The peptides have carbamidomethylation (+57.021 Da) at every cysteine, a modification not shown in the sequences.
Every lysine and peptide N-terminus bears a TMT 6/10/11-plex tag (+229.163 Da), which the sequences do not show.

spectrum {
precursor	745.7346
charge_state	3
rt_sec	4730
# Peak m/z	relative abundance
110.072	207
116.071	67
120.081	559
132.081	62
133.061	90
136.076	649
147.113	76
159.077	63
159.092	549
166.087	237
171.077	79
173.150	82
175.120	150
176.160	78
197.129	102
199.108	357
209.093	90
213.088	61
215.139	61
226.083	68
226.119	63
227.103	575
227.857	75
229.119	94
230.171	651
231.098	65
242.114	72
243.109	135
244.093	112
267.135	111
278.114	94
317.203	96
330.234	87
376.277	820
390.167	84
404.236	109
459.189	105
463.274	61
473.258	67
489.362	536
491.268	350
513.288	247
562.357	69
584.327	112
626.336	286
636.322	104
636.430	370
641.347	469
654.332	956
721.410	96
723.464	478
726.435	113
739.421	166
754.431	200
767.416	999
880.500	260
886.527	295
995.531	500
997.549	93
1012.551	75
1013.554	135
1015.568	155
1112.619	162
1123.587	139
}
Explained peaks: immonium F 120.081 | immonium Y 136.076 | int. PE-CO 199.108 | int. PE-H2O 209.093 | int. QP 226.119 | int. PE 227.103 | int. ID 229.119 | cleaved tag 230.171 | int. DQ 244.093 | b1+ 317.203 | y1+ 376.277 | int. PEY 390.167 | b2+ 404.236 | a3+ 463.274 | b3-H2O+ 473.258 | y2+ 489.362 | b3+ 491.268 | a4+ 626.336 | b4-H2O+ 636.322 | y3+ 636.430 | b4+ 654.332 | y4+ 723.464 | a5+ 739.421 | b5+ 767.416 | b6+ 880.500 | y5+ 886.527 | b7+ 995.531 | y6+ 1015.568 | y7+ 1112.619 | b8+ 1123.587
Call: SSSYLIDQPEYSFLK, probability 99%
Mods: only the fixed ones
Molecular formula: C98[13C]8H161N19[15N]2O31
Precursor mass error: -2.5 ppm
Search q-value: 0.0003
Protein: aldehyde dehydrogenase (NAD(+)) (Aldh7A1, Q8SXQ1)
Position in protein: 27-41
Measured neutral mass: 2234.182 Da
Cleavage: one end was not made by the enzyme
Order not fixed by the main ion series: none

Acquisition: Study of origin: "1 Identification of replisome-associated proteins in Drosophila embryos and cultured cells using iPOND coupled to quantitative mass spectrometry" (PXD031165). Biological source: Drosophila melanogaster. Sample details: extract: iPOND streptavidin pull-down of EdU-labelled nascent chromatin; multiplexed conditions: EdU pulse and thymidine chase replicates. Proteolysis: trypsin. Peptides were fragmented with HCD.